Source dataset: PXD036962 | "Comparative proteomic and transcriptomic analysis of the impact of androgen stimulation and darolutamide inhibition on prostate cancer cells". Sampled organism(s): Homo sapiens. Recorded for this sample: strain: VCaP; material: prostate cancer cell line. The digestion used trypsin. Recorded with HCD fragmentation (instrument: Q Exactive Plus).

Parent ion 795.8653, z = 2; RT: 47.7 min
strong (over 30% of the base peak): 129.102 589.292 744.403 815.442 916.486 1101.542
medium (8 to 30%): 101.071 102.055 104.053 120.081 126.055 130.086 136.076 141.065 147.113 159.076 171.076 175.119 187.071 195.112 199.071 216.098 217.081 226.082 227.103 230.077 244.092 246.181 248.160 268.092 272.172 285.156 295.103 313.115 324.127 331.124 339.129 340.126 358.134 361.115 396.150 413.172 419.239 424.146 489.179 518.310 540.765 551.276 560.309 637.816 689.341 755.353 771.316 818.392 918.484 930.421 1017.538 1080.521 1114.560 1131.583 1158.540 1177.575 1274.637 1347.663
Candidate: ENSENTTAPEVFPR, probable
Formula: C67H103N19O26
Calculated monoisotopic mass: 1589.7322 Da
Backbone bonds with an ion: 11 of 13
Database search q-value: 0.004
Organism: Homo sapiens
Neutral mass: 1589.716 Da
Fragment assignments: 102.055 (a1) | 120.081 (imm(F)) | 175.119 (y1) | 216.098 (a2) | 226.082 (b2-H2O) | 244.092 (b2) | 272.172 (y2) | 313.115 (b3-H2O) | 331.124 (b3) | 419.239 (y3) | 518.310 (y4) | 744.403 (y6) | 815.442 (y7) | 916.486 (y8) | 1017.538 (y9) | 1114.560 (y10-NH3) | 1131.583 (y10) | 1347.663 (y12)